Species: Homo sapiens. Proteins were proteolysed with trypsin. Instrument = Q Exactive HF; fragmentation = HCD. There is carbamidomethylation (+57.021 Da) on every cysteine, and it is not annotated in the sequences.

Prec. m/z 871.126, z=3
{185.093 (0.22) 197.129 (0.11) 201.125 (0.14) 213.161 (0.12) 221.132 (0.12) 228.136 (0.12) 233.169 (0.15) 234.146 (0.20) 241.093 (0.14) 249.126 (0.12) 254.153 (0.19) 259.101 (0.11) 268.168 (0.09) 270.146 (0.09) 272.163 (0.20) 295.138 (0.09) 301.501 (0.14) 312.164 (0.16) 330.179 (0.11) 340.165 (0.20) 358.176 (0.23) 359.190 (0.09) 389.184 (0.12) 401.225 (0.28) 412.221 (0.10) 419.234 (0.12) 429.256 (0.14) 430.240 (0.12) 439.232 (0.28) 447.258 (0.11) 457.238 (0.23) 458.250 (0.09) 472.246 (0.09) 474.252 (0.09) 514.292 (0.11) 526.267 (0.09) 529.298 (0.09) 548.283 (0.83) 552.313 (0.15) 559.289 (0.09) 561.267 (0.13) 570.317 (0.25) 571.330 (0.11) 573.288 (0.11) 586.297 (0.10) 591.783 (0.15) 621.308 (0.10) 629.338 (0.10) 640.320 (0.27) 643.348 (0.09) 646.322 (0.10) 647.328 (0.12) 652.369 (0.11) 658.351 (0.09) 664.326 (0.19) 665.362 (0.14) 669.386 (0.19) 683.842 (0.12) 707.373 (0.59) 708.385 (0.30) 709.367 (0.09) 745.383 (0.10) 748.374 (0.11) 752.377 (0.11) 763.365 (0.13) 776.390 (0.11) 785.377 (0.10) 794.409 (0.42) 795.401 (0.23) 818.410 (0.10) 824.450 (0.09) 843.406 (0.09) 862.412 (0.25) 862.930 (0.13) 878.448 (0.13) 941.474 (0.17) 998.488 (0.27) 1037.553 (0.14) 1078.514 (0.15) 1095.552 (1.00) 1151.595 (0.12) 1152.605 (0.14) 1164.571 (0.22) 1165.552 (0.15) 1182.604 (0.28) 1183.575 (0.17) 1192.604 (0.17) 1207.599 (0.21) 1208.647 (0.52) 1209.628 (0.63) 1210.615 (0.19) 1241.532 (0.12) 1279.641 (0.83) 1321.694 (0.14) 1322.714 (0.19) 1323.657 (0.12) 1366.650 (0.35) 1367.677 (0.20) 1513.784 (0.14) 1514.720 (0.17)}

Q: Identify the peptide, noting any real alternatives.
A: GGGSVVIVSSIAAFSPSPGFSPYNVSK (confidence 99%)

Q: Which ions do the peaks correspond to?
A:
185.093: SP internal
201.125: SI internal
213.161: VI internal
234.146: y2
241.093: b4-H2O
254.153: SIA-H2O internal
259.101: b4
272.163: SIA internal
330.179: a5
340.165: b5-H2O
358.176: b5
389.184: SPGF internal
439.232: b6-H2O
447.258: y4
457.238: b6
548.283: y10^2
552.313: b7-H2O
561.267: PYNVS internal
570.317: b7
591.783: y11^2
640.320: y12^2
669.386: b8
683.842: y13^2
707.373: y6
748.374: y14-H2O^2
776.390: y7-H2O
794.409: y7
941.474: y8
998.488: y9
1078.514: y10-NH3
1095.552: y10
1164.571: y11-H2O
1165.552: y11-NH3
1279.641: y12
1366.650: y13

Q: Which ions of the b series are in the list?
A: b4, b5, b6, b7 and b8.

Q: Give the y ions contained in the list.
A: y2, y4, y6, y7, y8, y9, y10, y11, y12 and y13.

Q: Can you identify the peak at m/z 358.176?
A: The peak at m/z 358.176 belongs to b5, i.e. the first 5 residues (GGGSV), charge 1+.